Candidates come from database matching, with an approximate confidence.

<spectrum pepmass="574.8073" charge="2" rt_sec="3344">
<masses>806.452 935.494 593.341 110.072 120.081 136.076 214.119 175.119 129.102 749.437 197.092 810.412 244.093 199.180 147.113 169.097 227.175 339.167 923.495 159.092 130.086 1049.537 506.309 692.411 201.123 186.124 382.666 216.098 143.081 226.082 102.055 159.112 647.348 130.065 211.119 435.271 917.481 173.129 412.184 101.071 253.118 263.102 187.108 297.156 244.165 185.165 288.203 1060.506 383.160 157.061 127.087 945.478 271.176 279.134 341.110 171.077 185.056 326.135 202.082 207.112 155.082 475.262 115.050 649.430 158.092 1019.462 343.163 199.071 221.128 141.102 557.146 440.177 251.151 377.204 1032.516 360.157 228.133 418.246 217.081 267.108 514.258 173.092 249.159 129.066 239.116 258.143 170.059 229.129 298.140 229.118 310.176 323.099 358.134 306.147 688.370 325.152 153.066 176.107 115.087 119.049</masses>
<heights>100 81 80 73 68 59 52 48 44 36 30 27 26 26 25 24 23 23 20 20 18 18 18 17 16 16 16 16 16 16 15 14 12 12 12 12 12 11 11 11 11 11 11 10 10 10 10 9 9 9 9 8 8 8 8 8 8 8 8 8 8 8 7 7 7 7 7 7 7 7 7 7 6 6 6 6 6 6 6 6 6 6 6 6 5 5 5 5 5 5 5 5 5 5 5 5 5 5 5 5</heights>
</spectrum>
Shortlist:
1. VNEGGVSAFLR	very high
Elemental formula: C50H81N15O16 | Calculated monoisotopic mass: 1147.5986 Da | Explained intensity: 50% | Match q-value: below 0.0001 | Measured neutral mass: 1147.600 Da
Interpreted peaks: 102.055 = E immonium, 115.050 = internal GG, 120.081 = F immonium, 158.092 = y1-NH3, 159.112 = internal VS-CO, 169.097 = internal VS-H2O, 175.119 = y1, 186.124 = a2, 187.108 = internal VS, 197.092 = b2-NH3, 214.119 = b2, 216.098 = internal NE-CO, 226.082 = internal NE-H2O, 244.093 = internal NE, 258.143 = internal VSA, 271.176 = y2-NH3, 288.203 = y2, 306.147 = internal SAF, 325.152 = b3-H2O, 326.135 = b3-NH3, 343.163 = b3, 358.134 = internal NEGG, 383.160 = b4-NH3, 418.246 = y3-NH3, 435.271 = y3, 440.177 = b5-NH3, 506.309 = y4, 593.341 = y5, 692.411 = y6, 749.437 = y7, 806.452 = y8, 917.481 = y9-H2O, 935.494 = y9, 1032.516 = y10-NH3, 1049.537 = y10

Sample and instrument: The biological material was derived from Drosophila melanogaster. The enzyme used for digestion was trypsin. The peptide ions were fragmented by HCD; the mass spectrometer was Q Exactive.